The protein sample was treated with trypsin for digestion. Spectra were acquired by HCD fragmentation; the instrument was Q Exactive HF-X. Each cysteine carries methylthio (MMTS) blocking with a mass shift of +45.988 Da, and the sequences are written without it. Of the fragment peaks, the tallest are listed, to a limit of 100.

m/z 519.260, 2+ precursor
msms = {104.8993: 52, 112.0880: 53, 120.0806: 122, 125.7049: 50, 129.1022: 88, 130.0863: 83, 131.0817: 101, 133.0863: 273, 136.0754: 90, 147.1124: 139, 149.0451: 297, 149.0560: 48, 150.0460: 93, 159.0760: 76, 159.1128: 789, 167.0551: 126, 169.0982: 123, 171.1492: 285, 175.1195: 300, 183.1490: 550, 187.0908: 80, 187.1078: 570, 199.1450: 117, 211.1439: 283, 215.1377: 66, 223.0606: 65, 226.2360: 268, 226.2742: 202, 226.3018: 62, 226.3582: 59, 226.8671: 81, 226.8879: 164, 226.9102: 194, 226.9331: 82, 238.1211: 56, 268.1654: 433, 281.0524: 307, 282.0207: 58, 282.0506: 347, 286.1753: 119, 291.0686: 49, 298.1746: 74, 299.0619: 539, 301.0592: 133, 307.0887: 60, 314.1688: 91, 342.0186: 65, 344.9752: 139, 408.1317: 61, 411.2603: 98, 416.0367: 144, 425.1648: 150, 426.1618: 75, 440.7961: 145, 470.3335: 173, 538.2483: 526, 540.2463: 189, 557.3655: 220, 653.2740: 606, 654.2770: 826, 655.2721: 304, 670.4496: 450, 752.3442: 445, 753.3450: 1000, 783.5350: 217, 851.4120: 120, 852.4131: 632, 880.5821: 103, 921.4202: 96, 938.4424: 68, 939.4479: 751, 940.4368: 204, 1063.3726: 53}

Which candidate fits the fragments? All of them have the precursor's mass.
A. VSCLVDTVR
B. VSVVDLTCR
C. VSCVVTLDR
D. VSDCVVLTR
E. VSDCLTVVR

B, sequence VSVVDLTCR.

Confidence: 99%
Assigned peaks: 112.0880 [imm(R-NH3)], 159.1128 [a2], 169.0982 [b2-H2O], 175.1195 [y1], 187.1078 [b2], 268.1654 [b3-H2O], 286.1753 [b3], 307.0887 [y2-NH3], 314.1688 [int. VVD], 425.1648 [y3], 538.2483 [y4], 653.2740 [y5], 752.3442 [y6], 851.4120 [y7], 921.4202 [y8-NH3], 938.4424 [y8]